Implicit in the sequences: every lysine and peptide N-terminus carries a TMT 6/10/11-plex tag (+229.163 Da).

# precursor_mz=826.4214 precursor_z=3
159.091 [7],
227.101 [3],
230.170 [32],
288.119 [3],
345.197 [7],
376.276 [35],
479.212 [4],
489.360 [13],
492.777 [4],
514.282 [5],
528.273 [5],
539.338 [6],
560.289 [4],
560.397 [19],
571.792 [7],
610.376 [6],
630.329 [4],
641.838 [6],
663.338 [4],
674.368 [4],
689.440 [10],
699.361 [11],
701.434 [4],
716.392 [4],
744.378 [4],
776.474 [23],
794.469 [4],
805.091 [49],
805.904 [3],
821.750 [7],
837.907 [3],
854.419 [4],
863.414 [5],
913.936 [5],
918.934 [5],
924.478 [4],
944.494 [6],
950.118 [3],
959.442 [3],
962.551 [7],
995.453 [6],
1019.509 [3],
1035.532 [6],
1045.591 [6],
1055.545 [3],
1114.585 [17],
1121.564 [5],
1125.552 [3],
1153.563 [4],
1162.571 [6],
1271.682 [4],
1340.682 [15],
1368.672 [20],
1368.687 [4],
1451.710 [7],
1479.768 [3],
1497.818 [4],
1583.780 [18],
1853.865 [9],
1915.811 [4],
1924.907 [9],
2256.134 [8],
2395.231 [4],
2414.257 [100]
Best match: DNTRPGANSPEM[+15.9949]WSEAIK
Match confidence: 99%
Close rivals: nothing close
Modifications: oxidation on M12; Matched intensity: 53%; Bonds covered: 12 of 17; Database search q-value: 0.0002; Measured neutral mass: 2476.242 Da; Stretches of unproven order: N2-T3, P5-N8, P10-E11
Matched peaks: 805.091 p-CH4SO(3+); 376.276 y1; 230.170 tag ion; 776.474 y5; 1368.672 b11; 560.397 y3; 1340.682 a11; 489.360 y2; 699.361 b4-NH3; 689.440 y4; 1853.865 b15-CH4SO; 1924.907 b16-CH4SO; 159.091 immonium W; 345.197 b1; 1451.710 b12-CH4SO; 571.792 b9(2+); 962.551 y6; 1045.591 y7-CH4SO; 528.273 b8(2+); 924.478 b7-NH3; 716.392 b4; 560.289 b3; 1271.682 y9-CH4SO; 1055.545 b8; 288.119 internal SEA; 1125.552 b9-NH3; 959.442 b15(2+)

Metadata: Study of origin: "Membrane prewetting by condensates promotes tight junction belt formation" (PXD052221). The biological material was derived from Canis lupus familiaris. Sample conditions: strain: MDCK-II. Digested with trypsin. Acquisition was done on Orbitrap Fusion Lumos.